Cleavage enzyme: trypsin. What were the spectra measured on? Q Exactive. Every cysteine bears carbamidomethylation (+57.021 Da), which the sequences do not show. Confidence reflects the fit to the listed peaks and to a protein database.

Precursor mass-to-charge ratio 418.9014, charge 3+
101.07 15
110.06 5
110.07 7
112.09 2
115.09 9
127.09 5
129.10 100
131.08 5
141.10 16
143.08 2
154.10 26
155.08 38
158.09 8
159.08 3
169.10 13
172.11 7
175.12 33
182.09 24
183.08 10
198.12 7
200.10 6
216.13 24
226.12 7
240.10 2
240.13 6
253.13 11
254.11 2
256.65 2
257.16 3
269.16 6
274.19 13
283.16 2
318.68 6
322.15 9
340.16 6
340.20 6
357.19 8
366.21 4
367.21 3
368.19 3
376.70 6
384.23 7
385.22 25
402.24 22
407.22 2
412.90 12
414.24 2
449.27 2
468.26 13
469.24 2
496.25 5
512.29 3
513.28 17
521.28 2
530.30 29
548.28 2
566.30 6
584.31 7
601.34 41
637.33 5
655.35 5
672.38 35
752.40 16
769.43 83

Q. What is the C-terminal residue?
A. Arginine, symbol R.

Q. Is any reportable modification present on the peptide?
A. No modification to report.

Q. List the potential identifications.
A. QAASKPAAQQVR
Estimated confidence: very high, 99%

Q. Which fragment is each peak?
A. 101.07 a1, 112.09 imm(R-NH3), 115.09 internal-AA-CO, 131.08 internal-AS-CO, 141.10 internal-PA-CO, 143.08 internal-AA, 158.09 y1-NH3, 159.08 internal-AS, 169.10 internal-PA, 172.11 a2, 175.12 y1, 182.09 b2-H2O, 183.08 b2-NH3, 198.12 internal-SK-H2O, 200.10 b2, 216.13 internal-SK, 240.13 internal-PAA, 253.13 b3-H2O, 254.11 b3-NH3, 257.16 y2-NH3, 274.19 y2, 283.16 b6-H2O^2+, 318.68 b7-H2O^2+, 340.16 b4-H2O, 368.19 internal-PAAQ, 376.70 y7-NH3^2+, 384.23 y3-H2O, 385.22 y7^2+, 402.24 y3, 412.90 parent-H2O^3+, 449.27 y8^2+, 468.26 b5-H2O, 469.24 b5-NH3, 496.25 internal-PAAQQ, 512.29 y4-H2O, 513.28 y4-NH3, 530.30 y4, 566.30 b6-NH3, 584.31 y5-NH3, 601.34 y5, 637.33 b7-NH3, 655.35 y6-NH3, 672.38 y6, 752.40 y7-NH3, 769.43 y7